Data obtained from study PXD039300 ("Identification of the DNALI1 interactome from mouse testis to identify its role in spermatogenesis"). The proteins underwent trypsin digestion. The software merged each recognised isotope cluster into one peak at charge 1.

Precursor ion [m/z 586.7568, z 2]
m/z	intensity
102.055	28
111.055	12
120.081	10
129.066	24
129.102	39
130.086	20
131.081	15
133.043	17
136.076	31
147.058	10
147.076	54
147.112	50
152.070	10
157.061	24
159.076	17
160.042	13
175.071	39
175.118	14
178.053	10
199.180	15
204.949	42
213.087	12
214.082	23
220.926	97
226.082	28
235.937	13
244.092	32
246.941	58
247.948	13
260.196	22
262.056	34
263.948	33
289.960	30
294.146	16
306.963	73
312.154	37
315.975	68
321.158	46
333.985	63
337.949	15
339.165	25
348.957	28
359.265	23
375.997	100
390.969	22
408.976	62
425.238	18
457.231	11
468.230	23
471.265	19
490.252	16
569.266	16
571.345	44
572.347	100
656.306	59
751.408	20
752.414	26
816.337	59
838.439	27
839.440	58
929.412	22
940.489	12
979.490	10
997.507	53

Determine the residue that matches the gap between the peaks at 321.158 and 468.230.
Measured gap 147.072 versus residue mass 147.068: a match to phenylalanine (F).

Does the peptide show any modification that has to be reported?
Yes, modified as follows: carbamidomethylation on C4 and propionamide on C8.

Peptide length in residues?
Residues: 9.

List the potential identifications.
ENLC[+57.0215]STFC[+71.0371]K [probable]

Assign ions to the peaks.
y6 816.337, y5 656.306, y1 147.112, y2 321.158, y1-H2O 129.102, b2 244.092, b2-H2O 226.082, a1 102.055, b3-H2O 339.165, y3 468.230, y7 929.412, y1-NH3 130.086, imm(C(cam)) 133.043, imm(F) 120.081

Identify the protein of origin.
Alpha-S2-casein (CSN1S2, P02663, Bos taurus), residues 48 to 56.

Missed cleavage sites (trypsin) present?
None were missed.